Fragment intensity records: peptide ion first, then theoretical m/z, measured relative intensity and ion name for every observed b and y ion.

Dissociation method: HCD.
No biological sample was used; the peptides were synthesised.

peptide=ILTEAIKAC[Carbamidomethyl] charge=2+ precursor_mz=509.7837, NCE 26
179.048	50	y1
227.175	410	b2
250.086	20	y2
328.223	70	b3
378.181	170	y3
396.700	130	y7++
453.242	30	y8++
491.265	120	y4
528.303	30	b5
562.302	300	y5
691.344	220	y6
792.392	999	y7
840.519	20	b8
905.476	110	y8

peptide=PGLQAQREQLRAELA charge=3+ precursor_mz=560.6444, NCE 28
155.081	90	b2
203.139	10	y2
268.166	50	b3
396.224	30	b4
543.307	20	y9++
561.307	999	b10++
607.336	40	y10++
642.855	150	y11++
706.884	190	y12++
739.397	50	b13++
763.426	140	y13++
791.937	440	y14++
795.939	40	b14++

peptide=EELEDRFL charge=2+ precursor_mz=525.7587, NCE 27
132.102	240	y1
259.092	300	b2
279.170	60	y2
372.177	40	b3
396.716	200	y6++
435.271	160	y3
550.298	779	y4
679.341	999	y5
772.347	30	b6
792.425	779	y6
919.416	60	b7
921.468	50	y7

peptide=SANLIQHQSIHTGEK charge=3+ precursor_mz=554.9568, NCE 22
147.113	10	y1
159.076	170	b2
273.119	110	b3
386.203	90	b4
434.225	10	y4
490.251	10	b9++
499.287	20	b5
518.762	80	y9++
571.283	40	y5
582.791	160	y10++
615.323	20	b11++
639.333	519	y11++
695.875	270	y12++
752.897	999	y13++
758.879	80	b14++
771.400	10	y7
788.416	40	y14++
899.458	10	y8

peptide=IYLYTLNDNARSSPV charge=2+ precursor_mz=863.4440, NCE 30
215.139	480	y2
277.155	999	b2
302.171	30	y3
390.239	320	b3
545.304	70	y5
553.302	20	b4
616.341	50	y6
654.350	30	b5
730.384	170	y7
845.411	140	y8
959.454	450	y9
1072.538	300	y10
1173.586	480	y11
1336.649	350	y12
1449.733	160	y13
1511.749	90	b13

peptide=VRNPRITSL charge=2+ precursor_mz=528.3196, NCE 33
219.134	333	y2
312.190	333	b5++
370.220	333	b3
686.420	666	y6
800.462	999	y7

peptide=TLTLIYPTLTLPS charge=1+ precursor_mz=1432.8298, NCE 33
203.103	230	y2
215.139	788	b2
316.187	864	y3
429.271	999	b4
542.355	461	b5
705.418	77	b6
728.419	58	y7
903.519	38	b8

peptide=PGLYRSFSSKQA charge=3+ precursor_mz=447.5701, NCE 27
155.081	300	b2
218.114	220	y2
268.166	110	b3
337.685	50	b6++
346.208	30	y3
411.219	30	b7++
431.229	40	b4
433.241	70	y4
454.735	70	b8++
498.251	120	b9++
520.273	70	y5
537.272	110	y9++
562.298	529	b10++
593.814	220	y10++
622.325	999	y11++
674.362	70	b6
754.373	30	y7
821.430	40	b7
908.462	50	b8
995.495	110	b9

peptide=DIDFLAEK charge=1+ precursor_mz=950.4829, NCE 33
147.113	110	y1
229.118	200	b2
276.155	130	y2
344.145	999	b3
347.193	440	y3
460.277	230	y4
491.214	509	b4
604.298	140	b5
607.345	180	y5
675.335	80	b6
722.372	70	y6
804.377	10	b7
835.456	30	y7